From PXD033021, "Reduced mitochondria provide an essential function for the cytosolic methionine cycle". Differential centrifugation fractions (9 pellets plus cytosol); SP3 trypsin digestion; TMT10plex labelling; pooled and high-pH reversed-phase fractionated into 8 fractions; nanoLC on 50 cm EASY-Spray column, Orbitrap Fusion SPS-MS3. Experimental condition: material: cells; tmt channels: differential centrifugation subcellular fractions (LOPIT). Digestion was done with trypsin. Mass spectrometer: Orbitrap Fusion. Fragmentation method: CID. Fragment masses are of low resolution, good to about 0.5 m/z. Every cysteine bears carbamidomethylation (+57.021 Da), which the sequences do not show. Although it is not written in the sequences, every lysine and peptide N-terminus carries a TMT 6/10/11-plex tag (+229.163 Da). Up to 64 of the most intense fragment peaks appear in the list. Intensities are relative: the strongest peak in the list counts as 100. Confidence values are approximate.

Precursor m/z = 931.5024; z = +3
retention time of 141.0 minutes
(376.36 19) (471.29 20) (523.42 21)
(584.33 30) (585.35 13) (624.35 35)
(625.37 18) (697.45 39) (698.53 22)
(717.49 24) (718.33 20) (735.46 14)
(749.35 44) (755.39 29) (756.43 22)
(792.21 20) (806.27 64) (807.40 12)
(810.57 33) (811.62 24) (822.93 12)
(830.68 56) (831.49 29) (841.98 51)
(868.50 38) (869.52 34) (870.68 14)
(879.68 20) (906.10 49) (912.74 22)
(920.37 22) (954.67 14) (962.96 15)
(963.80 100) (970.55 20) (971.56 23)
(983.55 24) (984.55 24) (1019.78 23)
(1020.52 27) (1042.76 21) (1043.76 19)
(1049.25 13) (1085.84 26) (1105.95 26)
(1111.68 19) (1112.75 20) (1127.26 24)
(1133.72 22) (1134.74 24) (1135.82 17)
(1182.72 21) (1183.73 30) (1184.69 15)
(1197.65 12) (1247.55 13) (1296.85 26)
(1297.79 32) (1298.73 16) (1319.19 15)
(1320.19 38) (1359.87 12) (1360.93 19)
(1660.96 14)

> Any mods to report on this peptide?
No, nothing to report.

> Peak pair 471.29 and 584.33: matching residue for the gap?
The step is 113.04; leucine or isoleucine (L/I) has residue mass 113.08 and matches it.

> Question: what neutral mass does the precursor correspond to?
A neutral mass of 2791.485 Da follows from (m/z − 1.00728) × 3.

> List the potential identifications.
AVAILLCYPEHNAQDLMTFK - almost certain, 99%

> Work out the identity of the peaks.
376.36 = y1, 471.29 = b3, 523.42 = y2, 584.33 = b4, 585.35 = b4 13C, 624.35 = y3, 625.37 = y3 13C, 697.45 = b5, 698.53 = b5 13C, 717.49 = y10++, 749.35 = b11++, 755.39 = y4, 806.27 = b12++, 810.57 = b6, 830.68 = y12++, 868.50 = y5, 962.96 = b15++, 970.55 = b7, 983.55 = y6, 1019.78 = b16++, 1111.68 = y7, 1133.72 = b8, 1182.72 = y8, 1359.87 = b10

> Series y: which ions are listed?
y1, y2, y3, y4, y5, y6, y7, y8, y10 and y12.

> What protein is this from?
Long-chain primary alcohol dehydrogenase AdhA (PAPYR_3614, A0ABQ8UM26), residues 132 to 151.

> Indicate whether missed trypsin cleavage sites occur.
None.